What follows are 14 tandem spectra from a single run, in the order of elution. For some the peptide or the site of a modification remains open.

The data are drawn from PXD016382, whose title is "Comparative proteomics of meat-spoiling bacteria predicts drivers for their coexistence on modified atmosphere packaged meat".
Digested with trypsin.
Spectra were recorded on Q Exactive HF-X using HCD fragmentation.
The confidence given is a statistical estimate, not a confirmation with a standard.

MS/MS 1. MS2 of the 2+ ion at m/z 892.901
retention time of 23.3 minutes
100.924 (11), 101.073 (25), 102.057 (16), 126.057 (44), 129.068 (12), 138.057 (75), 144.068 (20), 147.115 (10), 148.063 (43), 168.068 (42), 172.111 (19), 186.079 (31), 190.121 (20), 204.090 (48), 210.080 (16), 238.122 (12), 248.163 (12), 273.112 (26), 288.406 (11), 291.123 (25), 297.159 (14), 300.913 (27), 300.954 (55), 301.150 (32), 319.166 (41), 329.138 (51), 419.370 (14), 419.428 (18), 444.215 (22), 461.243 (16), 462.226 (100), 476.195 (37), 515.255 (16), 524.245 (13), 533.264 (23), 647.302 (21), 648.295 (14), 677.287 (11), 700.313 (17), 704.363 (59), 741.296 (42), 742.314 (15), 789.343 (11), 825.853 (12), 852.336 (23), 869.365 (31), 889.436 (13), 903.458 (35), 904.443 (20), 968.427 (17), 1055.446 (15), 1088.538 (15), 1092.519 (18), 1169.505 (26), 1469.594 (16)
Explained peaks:
m/z 741.296: y_6
m/z 476.195: y_8-NH3^2
m/z 869.365: y_7
m/z 1169.505: y_10
m/z 101.073: Imm-Q
m/z 852.336: y_7-NH3
m/z 968.427: y_8
m/z 1469.594: y_13
m/z 102.057: Imm-E
m/z 1055.446: y_9
m/z 297.159: b_3-H2O
m/z 524.245: y_4
m/z 248.163: y_2
m/z 147.115: y_1
Sequences that fit:
#1 VSQGNENSVQGC(+57.02)EM(+15.99)TK at M+1 - secure, 99%
PTMs: carbamidomethylation on C12 and oxidation on M14 | Formula: C68H114N22O30S2 | Theoretical neutral mass: 1782.7513 Da | Species: Brochothrix thermosphacta | Neutral mass: 1783.787 Da (M+1 peak)

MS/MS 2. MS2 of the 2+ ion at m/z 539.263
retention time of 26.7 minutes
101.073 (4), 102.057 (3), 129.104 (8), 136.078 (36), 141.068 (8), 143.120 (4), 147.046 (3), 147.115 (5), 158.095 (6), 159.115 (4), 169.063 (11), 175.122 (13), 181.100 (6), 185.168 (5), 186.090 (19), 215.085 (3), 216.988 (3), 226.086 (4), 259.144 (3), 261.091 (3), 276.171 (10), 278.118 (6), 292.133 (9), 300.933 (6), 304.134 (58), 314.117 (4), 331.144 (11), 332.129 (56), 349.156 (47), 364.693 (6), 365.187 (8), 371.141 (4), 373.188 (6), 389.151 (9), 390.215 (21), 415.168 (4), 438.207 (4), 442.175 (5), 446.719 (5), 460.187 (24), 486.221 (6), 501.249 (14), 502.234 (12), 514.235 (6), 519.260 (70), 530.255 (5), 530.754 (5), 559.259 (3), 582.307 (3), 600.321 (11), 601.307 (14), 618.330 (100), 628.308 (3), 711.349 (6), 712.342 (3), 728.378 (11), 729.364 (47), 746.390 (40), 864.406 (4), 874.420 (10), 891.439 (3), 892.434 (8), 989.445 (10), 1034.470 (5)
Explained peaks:
m/z 618.330: y_5
m/z 519.260: y_4
m/z 332.129: b_3-NH3
m/z 349.156: b_3
m/z 729.364: y_6
m/z 136.078: Imm-Y
m/z 460.187: b_4
m/z 390.215: y_3
m/z 186.090: b_2
m/z 501.249: y_4-H2O
m/z 601.307: y_5-NH3
m/z 175.122: y_1
m/z 502.234: y_4-NH3
m/z 331.144: b_3-H2O
m/z 600.321: y_5-H2O
m/z 169.063: b_2-NH3
m/z 874.420: y_7-H2O
m/z 276.171: y_2
m/z 989.445: y_8-NH3
m/z 389.151: int NYQ(-17.03)
m/z 365.187: y_6^2
m/z 892.434: y_7
m/z 373.188: y_3-NH3
m/z 278.118: int NY
m/z 711.349: y_6-H2O
m/z 158.095: a_2
m/z 446.719: y_7^2
m/z 530.754: precursor-H2O^2+i
m/z 442.175: b_4-H2O
m/z 530.255: precursor-H2O^2
m/z 438.207: y_7-NH3^2
m/z 102.057: Imm-E
m/z 712.342: y_6-NH3
m/z 259.144: y_2-NH3
m/z 559.259: b_5
Sequences that fit:
#1 ANYQ(-17.03)VENTR - uncertain, 40%
Neutral mass: 1076.511 Da

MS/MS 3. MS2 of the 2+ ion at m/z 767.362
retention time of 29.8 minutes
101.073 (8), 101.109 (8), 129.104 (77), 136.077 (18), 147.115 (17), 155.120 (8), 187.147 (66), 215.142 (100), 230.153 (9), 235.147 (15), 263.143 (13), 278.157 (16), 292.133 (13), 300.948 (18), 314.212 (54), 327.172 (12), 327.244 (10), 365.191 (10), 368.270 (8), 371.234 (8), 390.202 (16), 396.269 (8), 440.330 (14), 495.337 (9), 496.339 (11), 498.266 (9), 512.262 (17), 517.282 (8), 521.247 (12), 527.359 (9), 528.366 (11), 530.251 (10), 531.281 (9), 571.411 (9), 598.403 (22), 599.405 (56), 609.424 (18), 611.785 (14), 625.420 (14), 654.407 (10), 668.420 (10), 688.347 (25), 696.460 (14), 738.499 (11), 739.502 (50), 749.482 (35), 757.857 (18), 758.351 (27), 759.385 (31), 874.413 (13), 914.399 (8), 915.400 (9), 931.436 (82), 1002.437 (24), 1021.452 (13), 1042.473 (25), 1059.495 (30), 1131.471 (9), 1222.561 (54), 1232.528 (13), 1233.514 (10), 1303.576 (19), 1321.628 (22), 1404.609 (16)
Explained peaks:
m/z 129.104: y_1-H2O
m/z 758.351: precursor-NH3^2
m/z 1002.437: y_9
m/z 1303.576: y_12
m/z 757.857: precursor-H2O^2
m/z 147.115: y_1
m/z 512.262: y_4
m/z 1404.609: y_13
m/z 278.157: y_2
m/z 1021.452: b_10
m/z 1232.528: y_11
m/z 365.191: y_3
m/z 230.153: b_2
m/z 1131.471: y_10
m/z 915.400: y_8
m/z 531.281: b_5
m/z 101.109: a_1
Sequences that fit:
#1 KTATESSSNDFSMK at M+1 - probable, 90%
PTMs: none | Formula: C62H101N17O26S | Theoretical neutral mass: 1531.6824 Da | Neutral mass: 1532.709 Da (M+1 peak)

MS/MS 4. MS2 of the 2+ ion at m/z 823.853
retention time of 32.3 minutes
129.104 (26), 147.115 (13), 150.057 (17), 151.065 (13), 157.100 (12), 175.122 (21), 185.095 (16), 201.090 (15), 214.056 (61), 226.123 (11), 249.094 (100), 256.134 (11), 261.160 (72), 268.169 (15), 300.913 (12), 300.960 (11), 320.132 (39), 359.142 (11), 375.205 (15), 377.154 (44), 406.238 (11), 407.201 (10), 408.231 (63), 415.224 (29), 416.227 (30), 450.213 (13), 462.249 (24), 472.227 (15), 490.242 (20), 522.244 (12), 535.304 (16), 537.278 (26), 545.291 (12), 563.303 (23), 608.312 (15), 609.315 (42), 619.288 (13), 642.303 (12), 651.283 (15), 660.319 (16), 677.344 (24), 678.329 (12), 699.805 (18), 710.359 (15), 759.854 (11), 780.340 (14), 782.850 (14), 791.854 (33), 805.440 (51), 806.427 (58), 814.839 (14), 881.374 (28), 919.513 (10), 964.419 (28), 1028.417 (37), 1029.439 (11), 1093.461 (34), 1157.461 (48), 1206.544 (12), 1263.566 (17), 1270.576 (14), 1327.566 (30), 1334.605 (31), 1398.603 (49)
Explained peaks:
m/z 249.094: b_2
m/z 1398.603: y_12
m/z 1157.461: y_9
m/z 377.154: b_4
m/z 320.132: b_3
m/z 1028.417: y_8
m/z 791.854: precursor-CH4SO^2
m/z 1327.566: y_11
m/z 175.122: y_1
m/z 490.242: b_5
m/z 699.805: y_12^2
m/z 185.095: b_2-CH4SO
m/z 375.205: y_3
m/z 472.227: b_5-H2O
m/z 814.839: precursor-H2O^2
m/z 619.288: b_6
m/z 359.142: b_4-H2O
m/z 256.134: b_3-CH4SO
Sequences that fit:
#1 TM(+15.99)AGLEMTEEM(+31.99)AER - uncertain, 45%
#2 TM(+15.99)AGLEM(+31.99)TEEMAER - uncertain, 40%
Too few site-determining ions to place the modification firmly.
Species: Brochothrix thermosphacta | Neutral mass: 1645.691 Da

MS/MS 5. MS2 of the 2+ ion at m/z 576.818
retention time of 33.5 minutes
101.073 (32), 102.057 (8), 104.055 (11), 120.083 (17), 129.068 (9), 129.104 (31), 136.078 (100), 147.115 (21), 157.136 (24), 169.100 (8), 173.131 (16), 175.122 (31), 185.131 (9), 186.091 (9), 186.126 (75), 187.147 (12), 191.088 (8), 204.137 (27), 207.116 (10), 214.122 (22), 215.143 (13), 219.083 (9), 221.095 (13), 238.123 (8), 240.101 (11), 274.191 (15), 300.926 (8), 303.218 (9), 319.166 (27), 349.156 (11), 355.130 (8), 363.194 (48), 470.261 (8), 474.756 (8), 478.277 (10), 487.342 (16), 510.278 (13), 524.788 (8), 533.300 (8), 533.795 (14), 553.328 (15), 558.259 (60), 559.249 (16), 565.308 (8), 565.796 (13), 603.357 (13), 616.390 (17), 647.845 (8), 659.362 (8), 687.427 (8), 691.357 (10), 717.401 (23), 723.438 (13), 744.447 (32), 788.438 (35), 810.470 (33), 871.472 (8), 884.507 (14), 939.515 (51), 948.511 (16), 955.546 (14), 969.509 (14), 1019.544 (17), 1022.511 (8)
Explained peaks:
m/z 186.126: a_2
m/z 939.515: y_8
m/z 810.470: y_7
m/z 175.122: y_1
m/z 214.122: b_2
m/z 553.328: y_4
m/z 723.438: y_6
m/z 102.057: Imm-E
m/z 470.261: y_8^2
Sequences that fit:
#1 NVESGIAH(+57.02)IR - favoured, 70%
Neutral mass: 1151.621 Da

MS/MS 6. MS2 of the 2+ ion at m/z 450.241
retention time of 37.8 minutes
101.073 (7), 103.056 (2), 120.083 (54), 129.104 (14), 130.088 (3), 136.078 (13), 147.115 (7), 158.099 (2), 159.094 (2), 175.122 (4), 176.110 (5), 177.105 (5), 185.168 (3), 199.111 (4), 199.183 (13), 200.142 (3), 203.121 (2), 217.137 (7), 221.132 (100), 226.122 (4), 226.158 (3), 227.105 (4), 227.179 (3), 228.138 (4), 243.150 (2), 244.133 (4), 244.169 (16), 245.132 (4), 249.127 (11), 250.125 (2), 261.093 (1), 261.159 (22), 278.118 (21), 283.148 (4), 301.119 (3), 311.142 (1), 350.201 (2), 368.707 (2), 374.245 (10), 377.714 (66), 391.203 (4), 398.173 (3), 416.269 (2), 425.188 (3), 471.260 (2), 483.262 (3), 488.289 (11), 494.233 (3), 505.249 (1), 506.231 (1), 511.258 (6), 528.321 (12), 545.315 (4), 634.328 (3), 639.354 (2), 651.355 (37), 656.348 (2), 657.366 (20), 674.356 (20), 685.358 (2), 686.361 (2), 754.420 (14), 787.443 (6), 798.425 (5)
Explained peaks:
m/z 221.132: a_2
m/z 120.083: Imm-F
m/z 651.355: y_5
m/z 261.159: y_2
m/z 278.118: int YN
m/z 129.104: y_1-H2O
m/z 136.078: Imm-Y
m/z 488.289: y_4
m/z 249.127: b_2
m/z 374.245: y_3
m/z 147.115: y_1
m/z 798.425: y_6
m/z 228.138: int NI
m/z 244.133: y_2-NH3
m/z 283.148: int FY-CO
m/z 391.203: y_6-NH3^2
m/z 130.088: y_1-NH3
m/z 425.188: int FYN
m/z 200.142: int NI-CO
m/z 634.328: y_5-NH3
m/z 243.150: y_2-H2O
m/z 471.260: y_4-NH3
m/z 311.142: int FY
m/z 505.249: int YNIN
Sequences that fit:
#1 TFYNINK - secure, 99%
PTMs: none | Formula: C42H62N10O12 | Theoretical neutral mass: 898.4549 Da | Species: Brochothrix thermosphacta | Neutral mass: 898.467 Da

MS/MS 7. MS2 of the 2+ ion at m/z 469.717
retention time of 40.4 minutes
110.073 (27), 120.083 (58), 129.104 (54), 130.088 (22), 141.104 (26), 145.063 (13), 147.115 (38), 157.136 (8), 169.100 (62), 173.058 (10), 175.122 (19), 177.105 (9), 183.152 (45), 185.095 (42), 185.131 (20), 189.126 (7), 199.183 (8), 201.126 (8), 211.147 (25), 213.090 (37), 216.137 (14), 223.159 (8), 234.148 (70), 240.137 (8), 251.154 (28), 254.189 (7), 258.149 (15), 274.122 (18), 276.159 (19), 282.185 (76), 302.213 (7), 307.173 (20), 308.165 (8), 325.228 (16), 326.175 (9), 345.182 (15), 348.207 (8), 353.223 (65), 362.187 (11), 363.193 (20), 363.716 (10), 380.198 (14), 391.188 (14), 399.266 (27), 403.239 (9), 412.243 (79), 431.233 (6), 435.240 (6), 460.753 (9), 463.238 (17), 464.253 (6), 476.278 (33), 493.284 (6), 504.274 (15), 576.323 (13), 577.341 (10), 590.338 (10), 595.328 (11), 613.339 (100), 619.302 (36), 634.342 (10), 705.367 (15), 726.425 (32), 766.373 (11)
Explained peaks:
m/z 120.083: Imm-F
m/z 129.104: y_1-H2O
m/z 147.115: y_1
m/z 619.302: y_5
m/z 130.088: y_1-NH3
m/z 276.159: y_2
m/z 258.149: y_2-H2O
m/z 504.274: y_4
m/z 391.188: y_3
m/z 145.063: a_2
m/z 766.373: y_6
m/z 173.058: b_2
Sequences that fit:
#1 N(+0.98)GFDIDEK - secure, 98%
PTMs: deamidation on N1 | Formula: C40H59N9O17 | Theoretical neutral mass: 937.4029 Da | Species: Brochothrix thermosphacta | Neutral mass: 937.419 Da

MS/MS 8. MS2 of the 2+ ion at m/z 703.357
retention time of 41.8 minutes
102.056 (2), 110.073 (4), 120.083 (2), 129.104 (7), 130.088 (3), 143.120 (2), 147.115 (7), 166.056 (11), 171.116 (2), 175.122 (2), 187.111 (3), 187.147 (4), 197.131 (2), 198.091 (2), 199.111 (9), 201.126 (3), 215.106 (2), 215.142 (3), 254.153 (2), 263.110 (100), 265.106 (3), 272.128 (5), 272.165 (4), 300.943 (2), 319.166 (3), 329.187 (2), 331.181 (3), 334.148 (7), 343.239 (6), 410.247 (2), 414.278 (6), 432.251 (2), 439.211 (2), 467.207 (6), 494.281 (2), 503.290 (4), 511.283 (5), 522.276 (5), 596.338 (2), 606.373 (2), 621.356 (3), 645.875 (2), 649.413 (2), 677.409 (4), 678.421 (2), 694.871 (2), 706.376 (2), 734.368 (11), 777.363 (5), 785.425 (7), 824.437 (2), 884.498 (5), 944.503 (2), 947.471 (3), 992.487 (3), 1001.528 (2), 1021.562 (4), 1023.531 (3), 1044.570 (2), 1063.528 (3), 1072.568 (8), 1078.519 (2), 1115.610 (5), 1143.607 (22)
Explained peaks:
m/z 263.110: y_2
m/z 1143.607: b_13
m/z 734.368: b_8
m/z 166.056: y_1
m/z 199.111: y_2-CH4SO
m/z 1072.568: b_12
m/z 334.148: y_3
m/z 467.207: b_5
m/z 1115.610: a_13
m/z 110.073: Imm-H
m/z 706.376: a_8
m/z 143.120: int GL-CO
m/z 1001.528: b_11
m/z 439.211: a_5
m/z 410.247: int PLGAA
m/z 944.503: b_10
m/z 171.116: int GL
m/z 102.056: y_1-CH4SO
m/z 1044.570: a_12
Sequences that fit:
#1 ANSGHPGLPLGAAPM(+15.99) - probable, 95%
PTMs: oxidation on M15 | Formula: C60H96N18O19S | Theoretical neutral mass: 1404.6820 Da | Species: Brochothrix thermosphacta | Neutral mass: 1404.699 Da

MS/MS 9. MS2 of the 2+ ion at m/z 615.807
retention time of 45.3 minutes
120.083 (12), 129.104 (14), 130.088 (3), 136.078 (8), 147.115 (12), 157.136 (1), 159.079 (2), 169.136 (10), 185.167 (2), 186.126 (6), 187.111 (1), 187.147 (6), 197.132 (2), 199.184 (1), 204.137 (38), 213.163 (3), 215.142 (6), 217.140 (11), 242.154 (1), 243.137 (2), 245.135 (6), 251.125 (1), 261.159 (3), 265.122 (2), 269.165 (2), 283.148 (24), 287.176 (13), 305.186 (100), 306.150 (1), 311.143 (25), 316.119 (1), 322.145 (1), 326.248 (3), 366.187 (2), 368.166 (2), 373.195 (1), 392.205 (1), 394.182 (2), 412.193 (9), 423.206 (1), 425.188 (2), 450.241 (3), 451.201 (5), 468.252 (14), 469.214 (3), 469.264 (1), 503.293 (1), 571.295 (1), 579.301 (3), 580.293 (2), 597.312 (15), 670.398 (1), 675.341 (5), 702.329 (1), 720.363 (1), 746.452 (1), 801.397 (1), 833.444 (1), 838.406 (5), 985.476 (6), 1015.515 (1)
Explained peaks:
m/z 129.104: y_1-H2O
m/z 120.083: Imm-F
m/z 147.115: y_1
m/z 217.140: a_2
m/z 136.078: Imm-Y
m/z 985.476: y_8
m/z 245.135: b_2
m/z 675.341: y_6
m/z 838.406: y_7
m/z 130.088: y_1-NH3
m/z 503.293: y_4
m/z 392.205: b_3
Sequences that fit:
#1 LMFYGDEQVK at M+1 - favoured, 80%
Neutral mass: 1229.599 Da (M+1 peak)

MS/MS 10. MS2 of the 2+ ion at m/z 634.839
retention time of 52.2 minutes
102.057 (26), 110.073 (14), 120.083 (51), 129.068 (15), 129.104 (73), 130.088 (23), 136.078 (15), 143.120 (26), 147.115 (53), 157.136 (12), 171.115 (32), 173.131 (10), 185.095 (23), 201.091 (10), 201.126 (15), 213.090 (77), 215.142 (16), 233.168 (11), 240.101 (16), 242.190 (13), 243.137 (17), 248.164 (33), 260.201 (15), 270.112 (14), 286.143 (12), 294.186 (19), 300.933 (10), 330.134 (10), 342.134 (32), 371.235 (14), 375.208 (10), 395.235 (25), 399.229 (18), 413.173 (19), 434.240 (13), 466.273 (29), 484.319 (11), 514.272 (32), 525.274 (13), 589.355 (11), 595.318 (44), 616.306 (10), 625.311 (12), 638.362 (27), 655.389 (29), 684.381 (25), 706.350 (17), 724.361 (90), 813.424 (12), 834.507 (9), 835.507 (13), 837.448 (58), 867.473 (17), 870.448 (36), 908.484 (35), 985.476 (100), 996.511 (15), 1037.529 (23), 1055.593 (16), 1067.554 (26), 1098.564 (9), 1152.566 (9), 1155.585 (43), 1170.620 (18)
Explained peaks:
m/z 985.476: y_9
m/z 129.104: y_1-H2O
m/z 147.115: y_1
m/z 120.083: Imm-F
m/z 1155.585: y_11
m/z 870.448: y_8
m/z 171.115: b_2
m/z 514.272: y_4
m/z 102.057: Imm-E
m/z 143.120: a_2
m/z 684.381: y_6
m/z 130.088: y_1-NH3
m/z 294.186: y_2
m/z 399.229: b_4
m/z 136.078: Imm-Y
m/z 371.235: a_4
m/z 813.424: y_7
m/z 286.143: int GIN(+0.98)
m/z 1098.564: y_10
Sequences that fit:
#1 IGIN(+0.98)GEGIGYFK - secure, 99%
PTMs: deamidation on N4 | Formula: C59H89N13O18 | Theoretical neutral mass: 1267.6449 Da | Neutral mass: 1267.663 Da

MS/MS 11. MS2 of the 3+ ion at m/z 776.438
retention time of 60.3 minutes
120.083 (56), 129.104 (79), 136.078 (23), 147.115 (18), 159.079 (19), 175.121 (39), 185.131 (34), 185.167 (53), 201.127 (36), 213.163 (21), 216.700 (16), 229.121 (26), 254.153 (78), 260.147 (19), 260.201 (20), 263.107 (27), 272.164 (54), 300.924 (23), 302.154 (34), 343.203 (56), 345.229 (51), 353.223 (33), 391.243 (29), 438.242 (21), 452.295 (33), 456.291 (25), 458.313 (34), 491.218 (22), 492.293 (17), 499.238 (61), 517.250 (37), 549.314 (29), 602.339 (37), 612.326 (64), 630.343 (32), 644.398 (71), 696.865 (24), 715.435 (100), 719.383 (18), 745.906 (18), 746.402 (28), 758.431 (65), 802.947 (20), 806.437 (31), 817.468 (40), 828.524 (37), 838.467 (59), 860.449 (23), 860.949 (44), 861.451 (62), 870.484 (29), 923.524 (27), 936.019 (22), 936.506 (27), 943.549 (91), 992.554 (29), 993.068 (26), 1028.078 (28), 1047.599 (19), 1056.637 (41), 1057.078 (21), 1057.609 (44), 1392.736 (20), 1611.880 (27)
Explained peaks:
m/z 715.435: y_6
m/z 943.549: y_8
m/z 254.153: b_3-H2O
m/z 644.398: y_5
m/z 343.203: b_4
m/z 272.164: b_3
m/z 345.229: y_3
m/z 1056.637: y_9
m/z 175.121: y_1
m/z 828.524: y_7
m/z 458.313: y_4
m/z 806.437: b_15^2
m/z 870.484: y_15^2
m/z 992.554: y_17^2
m/z 1028.078: y_18^2
m/z 923.524: b_9-NH3
m/z 1611.880: y_14
m/z 456.291: b_5
m/z 159.079: b_2
Sequences that fit:
#1 ASLALMKPQNSEIDIAWLGIR at M+1 - secure, 99%
PTMs: none | Formula: C104H172N28O30S | Theoretical neutral mass: 2325.2515 Da | Species: Brochothrix thermosphacta | Neutral mass: 2326.292 Da (M+1 peak)

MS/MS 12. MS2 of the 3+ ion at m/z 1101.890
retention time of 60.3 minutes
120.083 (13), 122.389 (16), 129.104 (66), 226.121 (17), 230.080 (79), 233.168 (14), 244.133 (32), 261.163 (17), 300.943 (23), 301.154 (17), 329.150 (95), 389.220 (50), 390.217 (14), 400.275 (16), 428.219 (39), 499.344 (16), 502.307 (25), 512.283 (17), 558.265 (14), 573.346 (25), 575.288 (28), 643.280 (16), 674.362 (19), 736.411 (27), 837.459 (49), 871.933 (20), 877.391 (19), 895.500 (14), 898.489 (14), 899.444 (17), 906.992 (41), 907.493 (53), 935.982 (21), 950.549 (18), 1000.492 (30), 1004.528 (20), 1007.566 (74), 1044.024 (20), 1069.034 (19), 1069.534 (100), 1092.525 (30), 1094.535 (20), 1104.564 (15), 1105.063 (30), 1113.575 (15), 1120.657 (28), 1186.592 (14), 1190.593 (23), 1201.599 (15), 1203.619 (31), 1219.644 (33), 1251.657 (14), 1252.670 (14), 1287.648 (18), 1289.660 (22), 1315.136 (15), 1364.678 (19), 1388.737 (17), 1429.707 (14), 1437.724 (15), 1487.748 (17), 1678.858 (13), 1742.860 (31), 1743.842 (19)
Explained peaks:
m/z 329.150: b_3
m/z 230.080: b_2
m/z 1007.566: y_9
m/z 129.104: y_1-H2O
m/z 389.220: y_3
m/z 837.459: y_7
m/z 428.219: b_4
m/z 1105.063: y_20^2+i
m/z 1120.657: y_10
m/z 575.288: b_5
m/z 736.411: y_6
m/z 573.346: y_5
m/z 502.307: y_4
m/z 1094.535: b_9
m/z 674.362: b_6
m/z 950.549: y_8
m/z 301.154: a_3
m/z 1437.724: y_25^2
m/z 1104.564: y_20^2
m/z 558.265: b_5-NH3
m/z 120.083: Imm-F
Sequences that fit:
#1 DNVVFVEQYPAEKDETDAMLGITYALNQK at M+2 - probable, 90%
#2 DNVVFVEQ(+0.98)YPAEKDETDAMLGITYALNQK at M+1 - outside chance, 5%
Deamidation and a 13C precursor both add about 1 Da.
PTMs: none | Formula: C146H225N35O50S | Theoretical neutral mass: 3300.5860 Da | Neutral mass: 3302.648 Da (M+2 peak)

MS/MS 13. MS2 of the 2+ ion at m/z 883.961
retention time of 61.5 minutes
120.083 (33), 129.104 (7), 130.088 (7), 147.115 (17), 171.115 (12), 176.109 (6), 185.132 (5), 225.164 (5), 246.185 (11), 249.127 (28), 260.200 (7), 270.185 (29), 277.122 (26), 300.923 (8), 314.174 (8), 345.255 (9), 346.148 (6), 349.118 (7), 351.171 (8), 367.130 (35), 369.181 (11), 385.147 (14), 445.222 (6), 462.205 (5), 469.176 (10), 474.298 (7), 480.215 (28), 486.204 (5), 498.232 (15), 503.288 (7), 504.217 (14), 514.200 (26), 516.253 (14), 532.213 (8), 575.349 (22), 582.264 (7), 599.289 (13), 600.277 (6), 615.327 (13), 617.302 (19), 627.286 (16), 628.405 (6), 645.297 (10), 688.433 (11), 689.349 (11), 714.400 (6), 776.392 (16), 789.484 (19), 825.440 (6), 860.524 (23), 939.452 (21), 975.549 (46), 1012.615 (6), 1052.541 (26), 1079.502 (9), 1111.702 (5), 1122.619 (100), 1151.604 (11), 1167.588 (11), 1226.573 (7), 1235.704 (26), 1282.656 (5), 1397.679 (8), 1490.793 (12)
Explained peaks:
m/z 1122.619: y_10
m/z 975.549: y_9
m/z 120.083: Imm-F
m/z 249.127: a_2
m/z 514.200: b_5-H2O
m/z 277.122: b_2
m/z 1235.704: y_11
m/z 860.524: y_8
m/z 575.349: y_5
m/z 617.302: a_6
m/z 789.484: y_7
m/z 147.115: y_1
m/z 627.286: b_6-H2O
m/z 504.217: a_5
m/z 1490.793: y_14
m/z 688.433: y_6
m/z 369.181: int N(-17.03)GTI
m/z 246.185: y_2
m/z 645.297: b_6
m/z 345.255: y_3
m/z 532.213: b_5
m/z 474.298: y_4
m/z 130.088: y_1-NH3
m/z 129.104: y_1-H2O
m/z 346.148: a_3
Sequences that fit:
#1 FEN(-17.03)GTIFDATITEVVK - favoured, 70%
Neutral mass: 1765.907 Da

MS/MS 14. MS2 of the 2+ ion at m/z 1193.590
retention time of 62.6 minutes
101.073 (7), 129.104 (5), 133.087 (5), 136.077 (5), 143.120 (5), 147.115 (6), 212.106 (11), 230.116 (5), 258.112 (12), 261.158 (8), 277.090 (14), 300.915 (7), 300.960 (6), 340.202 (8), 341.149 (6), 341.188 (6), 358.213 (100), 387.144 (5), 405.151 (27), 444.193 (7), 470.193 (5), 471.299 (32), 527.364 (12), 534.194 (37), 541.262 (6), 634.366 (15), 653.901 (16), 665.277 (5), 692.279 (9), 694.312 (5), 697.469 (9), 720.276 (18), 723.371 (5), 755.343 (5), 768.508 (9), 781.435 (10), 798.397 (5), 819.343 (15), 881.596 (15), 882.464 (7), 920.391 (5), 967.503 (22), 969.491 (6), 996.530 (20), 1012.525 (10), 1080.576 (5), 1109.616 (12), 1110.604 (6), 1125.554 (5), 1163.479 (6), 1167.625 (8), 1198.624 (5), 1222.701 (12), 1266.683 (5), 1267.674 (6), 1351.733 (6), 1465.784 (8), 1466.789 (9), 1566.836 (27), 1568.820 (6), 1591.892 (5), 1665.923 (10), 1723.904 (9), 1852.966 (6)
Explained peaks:
m/z 358.213: y_3
m/z 534.194: b_4
m/z 471.299: y_4
m/z 405.151: b_3
m/z 1566.836: y_13
m/z 996.530: y_8
m/z 720.276: b_5
m/z 634.366: y_5
m/z 819.343: b_6
m/z 277.090: b_2
m/z 1109.616: y_9
m/z 258.112: int EQ
m/z 1222.701: y_10
m/z 212.106: int PN
m/z 1665.923: y_14
m/z 781.435: y_6
m/z 1466.789: y_12+i
m/z 692.279: a_5
m/z 261.158: y_2
m/z 340.202: y_3-H2O
m/z 1465.784: y_12
m/z 101.073: Imm-Q
m/z 444.193: int QEW
m/z 1163.479: b_9
m/z 147.115: y_1
m/z 341.149: b_3-CH4SO
m/z 1351.733: y_11
m/z 341.188: y_3-NH3
m/z 129.104: y_1-H2O
m/z 755.343: b_6-CH4SO
m/z 470.193: b_4-CH4SO
m/z 136.077: Imm-Y
m/z 387.144: b_3-H2O
m/z 230.116: int EQ-CO
m/z 920.391: b_7
Sequences that fit:
#1 M(+15.99)EQEWVTNELINTFYLPNK at M+1 - secure, 99%
PTMs: oxidation on M1 | Formula: C108H161N25O34S | Theoretical neutral mass: 2384.1358 Da | Species: Brochothrix thermosphacta | Neutral mass: 2385.165 Da (M+1 peak)